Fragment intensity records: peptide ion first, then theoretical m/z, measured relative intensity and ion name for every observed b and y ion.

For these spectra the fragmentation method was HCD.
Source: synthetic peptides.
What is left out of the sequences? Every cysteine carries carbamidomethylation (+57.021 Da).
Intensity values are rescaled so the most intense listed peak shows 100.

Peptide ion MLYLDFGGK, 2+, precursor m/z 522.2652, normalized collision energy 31
147.113 2 y1
204.134 3 y2
245.132 26 b2
261.156 12 y3
400.203 2 y7++
408.224 24 y4
456.745 1 y8++
523.251 24 y5
636.335 31 y6
799.398 100 y7
912.483 25 y8

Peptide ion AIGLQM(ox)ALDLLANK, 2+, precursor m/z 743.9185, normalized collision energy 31
147.113 15 y1
185.128 41 b2
242.150 100 b3
261.156 46 y2
332.193 61 y3
355.234 16 b4
445.277 33 y4
483.293 7 b5
558.361 28 y5
566.805 20 y10++
623.347 5 y11++
630.328 10 b6
651.858 4 y12++
673.388 52 y6
701.365 8 b7
708.400 6 y13++
786.472 43 y7
814.449 3 b8
857.509 63 y8
929.476 12 b9
1004.544 64 y9
1042.560 9 b10
1132.603 35 y10
1155.644 2 b11
1245.687 2 y11
1302.709 29 y12

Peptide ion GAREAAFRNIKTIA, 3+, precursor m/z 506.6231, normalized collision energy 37
129.066 3 b2
203.139 10 y2
278.646 1 b6++
285.167 4 b3
414.210 3 b4
430.230 14 b8++
432.282 1 y4
485.247 4 b5
487.252 31 b9++
543.794 17 b10++
556.284 7 b6
607.841 100 b11++
617.351 1 y11++
658.365 12 b12++
703.352 3 b7
859.453 1 b8
1086.580 1 b10

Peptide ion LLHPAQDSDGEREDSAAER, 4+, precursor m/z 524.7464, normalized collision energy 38
175.119 31 y1
227.175 1 b2
266.666 1 b5++
304.162 6 y2
330.695 1 b6++
364.234 50 b3
375.199 22 y3
388.208 3 b7++
412.181 11 y11+++
446.236 9 y4
461.287 1 b4
467.223 11 y8++
531.744 3 y9++
532.324 14 b5
533.268 29 y5
560.255 100 y10++
617.768 43 y11++
648.295 9 y6
660.383 5 b6
661.284 36 y12++
718.798 24 y13++
777.337 11 y7
782.827 3 y14++
818.346 5 y15++
866.872 14 y16++

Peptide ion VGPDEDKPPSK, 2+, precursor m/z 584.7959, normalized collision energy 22
147.113 2 y1
157.097 2 b2
331.198 3 y3
369.177 5 b4
428.250 17 y4
498.219 4 b5
506.751 100 y9++
535.262 56 y10++
556.345 15 y5
613.246 12 b6
671.372 8 y6
741.341 12 b7
800.415 7 y7
838.394 1 b8
915.442 4 y8
1012.495 3 y9
1022.479 3 b10
1069.516 2 y10

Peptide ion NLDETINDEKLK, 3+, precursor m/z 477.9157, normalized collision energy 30
147.113 100 y1
228.134 33 b2
260.197 33 y2
373.706 14 y6++
388.292 9 y3
430.248 25 y7++
480.772 33 y8++
517.334 17 y4
545.293 18 y9++
573.251 7 b5
602.806 63 y10++
632.361 28 y5
659.348 22 y11++
746.404 94 y6
859.488 25 y7
960.536 20 y8

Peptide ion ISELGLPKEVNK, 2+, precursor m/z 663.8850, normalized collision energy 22
147.113 13 y1
201.123 11 b2
261.156 15 y2
330.166 36 b3
360.224 13 y3
443.250 18 b4
489.267 6 y4
499.306 25 y9++
500.271 25 b5
563.827 42 y10++
607.343 58 y11++
613.356 23 b6
714.414 100 y6
827.499 16 y7
884.520 66 y8
967.546 5 b9
997.604 20 y9
1066.614 11 b10
1126.647 9 y10
1180.657 12 b11
1213.679 10 y11

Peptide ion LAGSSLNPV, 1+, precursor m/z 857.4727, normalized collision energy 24
215.139 15 y2
242.150 1 b3
329.182 30 y3
416.214 6 b5
442.266 3 y4
529.298 19 y5
616.330 2 y6
643.341 100 b7
673.352 9 y7
740.394 6 b8
744.389 1 y8